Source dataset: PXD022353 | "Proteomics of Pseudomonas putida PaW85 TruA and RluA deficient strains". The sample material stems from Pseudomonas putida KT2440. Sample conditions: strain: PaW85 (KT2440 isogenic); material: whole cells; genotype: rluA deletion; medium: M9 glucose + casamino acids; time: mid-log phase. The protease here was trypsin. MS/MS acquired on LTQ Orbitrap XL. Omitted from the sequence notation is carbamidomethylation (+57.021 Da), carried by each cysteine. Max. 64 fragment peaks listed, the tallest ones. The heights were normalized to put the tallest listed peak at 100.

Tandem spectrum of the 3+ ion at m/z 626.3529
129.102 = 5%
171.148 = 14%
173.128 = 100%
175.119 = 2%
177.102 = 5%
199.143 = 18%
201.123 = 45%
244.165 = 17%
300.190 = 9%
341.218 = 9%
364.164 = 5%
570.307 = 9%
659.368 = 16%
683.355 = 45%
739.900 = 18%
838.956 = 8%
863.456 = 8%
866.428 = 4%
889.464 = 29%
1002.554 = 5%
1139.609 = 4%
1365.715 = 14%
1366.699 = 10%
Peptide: TVVVLPEHIGTWLWAR (secure)
Formula: C90H137N23O21 | Precursor mass error: +0.5 ppm | Bond coverage: 8 of 15 | Organism: Pseudomonas putida | Neutral mass: 1876.037 Da | Stretches of unproven order: T1-V2, P6-E7, G10-A15
Fragment annotation:
- VV-CO internal, 171.148
- a2+, 173.128
- y1+, 175.119
- VV internal, 199.143
- b2+, 201.123
- b3+, 300.190
- PEH internal, 364.164
- y9++, 570.307
- y11++, 683.355
- y12++, 739.900
- y14++, 838.956
- y7+, 889.464
- y8+, 1002.554
- y9+, 1139.609
- y11+, 1365.715